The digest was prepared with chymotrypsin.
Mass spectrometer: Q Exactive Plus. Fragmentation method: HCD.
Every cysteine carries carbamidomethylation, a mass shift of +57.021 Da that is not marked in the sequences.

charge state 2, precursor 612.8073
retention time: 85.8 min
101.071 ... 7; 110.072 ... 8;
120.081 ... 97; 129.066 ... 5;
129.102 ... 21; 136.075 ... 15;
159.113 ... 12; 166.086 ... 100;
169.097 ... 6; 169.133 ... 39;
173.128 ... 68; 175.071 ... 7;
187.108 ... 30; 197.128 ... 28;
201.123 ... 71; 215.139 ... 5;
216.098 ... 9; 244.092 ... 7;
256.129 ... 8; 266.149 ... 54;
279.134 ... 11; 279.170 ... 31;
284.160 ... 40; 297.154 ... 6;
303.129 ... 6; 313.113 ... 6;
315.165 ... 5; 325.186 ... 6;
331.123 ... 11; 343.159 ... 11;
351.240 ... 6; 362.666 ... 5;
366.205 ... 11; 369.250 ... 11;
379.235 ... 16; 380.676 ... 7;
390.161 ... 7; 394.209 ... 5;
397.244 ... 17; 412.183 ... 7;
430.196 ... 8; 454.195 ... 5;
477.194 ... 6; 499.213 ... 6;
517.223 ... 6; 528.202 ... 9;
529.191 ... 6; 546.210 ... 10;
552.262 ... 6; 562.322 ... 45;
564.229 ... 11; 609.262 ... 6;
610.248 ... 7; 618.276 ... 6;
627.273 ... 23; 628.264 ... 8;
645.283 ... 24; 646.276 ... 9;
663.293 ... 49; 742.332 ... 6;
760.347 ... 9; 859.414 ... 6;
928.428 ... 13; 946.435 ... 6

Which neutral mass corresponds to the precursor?
Result 1223.600 Da; calc: (m/z − 1.00728) × 2.

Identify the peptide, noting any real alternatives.
VSSSSSQPVSLF
Match probability: 0.99

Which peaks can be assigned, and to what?
101.071 [immonium Q]; 120.081 [immonium F]; 159.113 [a_2]; 166.086 [y_1]; 169.097 [b_2-H2O]; 169.133 [PV-CO internal]; 173.128 [SL-CO internal]; 175.071 [SS internal]; 187.108 [b_2]; 197.128 [PV internal]; 201.123 [SL internal]; 216.098 [SQ internal]; 256.129 [b_3-H2O]; 266.149 [PVS-H2O internal]; 279.170 [y_2]; 284.160 [PVS internal]; 303.129 [SSQ internal]; 325.186 [QPV internal]; 343.159 [b_4-H2O]; 366.205 [y_3]; 390.161 [SSSQ internal]; 397.244 [PVSL internal]; 430.196 [b_5-H2O]; 517.223 [b_6-H2O]; 562.322 [y_5]; 645.283 [b_7-H2O]; 663.293 [b_7]; 742.332 [b_8-H2O]; 760.347 [b_8]; 859.414 [b_9]; 928.428 [b_10-H2O]

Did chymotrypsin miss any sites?
1 in total, after L11.